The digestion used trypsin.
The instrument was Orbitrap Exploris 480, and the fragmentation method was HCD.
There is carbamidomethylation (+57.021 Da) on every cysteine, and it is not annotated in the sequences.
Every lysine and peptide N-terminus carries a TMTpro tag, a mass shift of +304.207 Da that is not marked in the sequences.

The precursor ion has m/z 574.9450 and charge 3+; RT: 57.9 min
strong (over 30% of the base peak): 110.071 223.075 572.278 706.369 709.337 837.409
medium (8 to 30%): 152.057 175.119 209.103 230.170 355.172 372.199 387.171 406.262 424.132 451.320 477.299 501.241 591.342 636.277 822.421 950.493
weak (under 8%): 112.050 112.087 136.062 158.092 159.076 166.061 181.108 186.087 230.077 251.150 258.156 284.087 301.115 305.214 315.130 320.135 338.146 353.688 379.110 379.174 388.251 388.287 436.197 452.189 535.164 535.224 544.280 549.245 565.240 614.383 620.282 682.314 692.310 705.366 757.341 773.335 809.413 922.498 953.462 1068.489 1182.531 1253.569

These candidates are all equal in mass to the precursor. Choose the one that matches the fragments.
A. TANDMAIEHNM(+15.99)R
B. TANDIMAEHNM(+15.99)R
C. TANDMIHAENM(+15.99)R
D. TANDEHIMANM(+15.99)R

Option C. b and y ions matched to peaks: 7 for A, 9 for B, 13 for C and 6 for D.

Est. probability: 99%
Marked peaks: imm. H (110.07); imm. R-NH3 (112.09); y1-NH3 (158.09); y1 (175.12); int HA-CO (181.11); int AN (186.09); int HA (209.10); int ND (230.08); int IH (251.15); y2-CH4SO (258.16); int AND (301.12); cleaved tag (305.21); int AEN (315.13); int HAE-H2O (320.14); int HAE (338.15); y6-CH4SO^2 (355.17); y3-CH4SO (372.20); y6^2 (387.17); b1 (406.26); y3 (436.20); int HAEN (452.19); b2 (477.30); y4-CH4SO (501.24); b7^2 (544.28); y4 (565.24); y5-CH4SO (572.28); b3 (591.34); y5 (636.28); b4 (706.37); y6-CH4SO (709.34); y6 (773.34); a5 (809.41); y7-CH4SO (822.42); b5 (837.41); a6 (922.50); b6 (950.49); y8-CH4SO (953.46); y9-CH4SO (1068.49); y10-CH4SO (1182.53); y11-CH4SO (1253.57)